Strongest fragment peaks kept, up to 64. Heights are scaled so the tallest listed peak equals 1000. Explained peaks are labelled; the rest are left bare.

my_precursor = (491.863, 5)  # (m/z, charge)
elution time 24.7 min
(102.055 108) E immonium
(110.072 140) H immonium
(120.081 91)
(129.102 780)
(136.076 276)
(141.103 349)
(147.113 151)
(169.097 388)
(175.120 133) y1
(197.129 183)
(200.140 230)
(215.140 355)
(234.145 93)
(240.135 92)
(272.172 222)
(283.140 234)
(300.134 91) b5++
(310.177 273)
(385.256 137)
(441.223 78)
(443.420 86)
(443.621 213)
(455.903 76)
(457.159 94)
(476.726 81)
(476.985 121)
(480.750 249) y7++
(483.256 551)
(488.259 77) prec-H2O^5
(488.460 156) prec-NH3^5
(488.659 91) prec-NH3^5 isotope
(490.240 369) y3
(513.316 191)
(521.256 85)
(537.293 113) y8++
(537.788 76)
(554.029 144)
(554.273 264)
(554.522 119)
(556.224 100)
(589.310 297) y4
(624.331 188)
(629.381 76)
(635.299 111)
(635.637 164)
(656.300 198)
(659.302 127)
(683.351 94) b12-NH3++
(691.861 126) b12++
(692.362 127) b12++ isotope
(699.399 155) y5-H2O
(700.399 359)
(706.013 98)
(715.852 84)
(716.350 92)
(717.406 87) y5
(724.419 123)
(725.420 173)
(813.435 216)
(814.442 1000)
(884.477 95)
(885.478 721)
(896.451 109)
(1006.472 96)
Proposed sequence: HMKSDIVKLDNTINEKVWER
Assignment confidence: 0.90
Modified residues: none; Formula: C107H175N31O33S; Explained intensity: 19%; Protein: Large ribosomal subunit protein eL31 (rpl31e, Q6M155); Location: 38-57; Species: Methanococcus maripaludis

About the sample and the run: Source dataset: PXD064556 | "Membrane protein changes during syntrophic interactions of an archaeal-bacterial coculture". The study's record names Nitratidesulfovibrio vulgaris str. Hildenborough and Methanococcus maripaludis S2. Conditions of this sample: treatment: monoculture; material: whole cells; medium: CCMA medium, anaerobic, 37 °C; time: stationary phase. Digestion enzyme: trypsin. Fragmentation was carried out by HCD, with Orbitrap Exploris 480 as the instrument.